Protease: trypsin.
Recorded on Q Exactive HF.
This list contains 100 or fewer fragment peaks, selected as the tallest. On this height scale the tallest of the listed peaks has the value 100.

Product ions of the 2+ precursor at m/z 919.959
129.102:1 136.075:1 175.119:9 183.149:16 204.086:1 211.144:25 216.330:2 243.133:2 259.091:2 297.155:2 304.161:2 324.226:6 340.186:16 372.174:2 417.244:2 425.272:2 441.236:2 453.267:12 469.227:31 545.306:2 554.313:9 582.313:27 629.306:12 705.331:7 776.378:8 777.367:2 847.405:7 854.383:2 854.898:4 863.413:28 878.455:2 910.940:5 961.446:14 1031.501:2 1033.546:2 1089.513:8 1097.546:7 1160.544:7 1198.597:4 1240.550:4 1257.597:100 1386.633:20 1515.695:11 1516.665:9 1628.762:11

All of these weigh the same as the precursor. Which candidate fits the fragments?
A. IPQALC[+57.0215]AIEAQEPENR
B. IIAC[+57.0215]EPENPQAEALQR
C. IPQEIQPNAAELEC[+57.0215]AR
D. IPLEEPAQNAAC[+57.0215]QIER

D fits best.

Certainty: 0.99
Peaks accounted for:
  1257.597 y(11)
  469.227 internal PLEE
  863.413 y(15)(2+)
  582.313 b(5)
  211.144 b(2)
  1386.633 y(12)
  340.186 internal PLE
  183.149 a(2)
  961.446 y(8)
  629.306 y(11)(2+)
  453.267 b(4)
  1515.695 y(13)
  1628.762 y(14)
  554.313 a(5)
  175.119 y(1)
  776.378 y(6)
  1089.513 y(9)
  847.405 y(7)
  1160.544 y(10)
  705.331 y(5)
  324.226 b(3)
  910.940 precursor-H2O(2+)
  854.898 y(15)-NH3(2+)
  372.174 internal LEE
  243.133 internal LE
  425.272 a(4)
  304.161 y(2)
  259.091 internal EE
  545.306 y(4)
  297.155 internal PAQ
  417.244 y(3)
  878.455 b(8)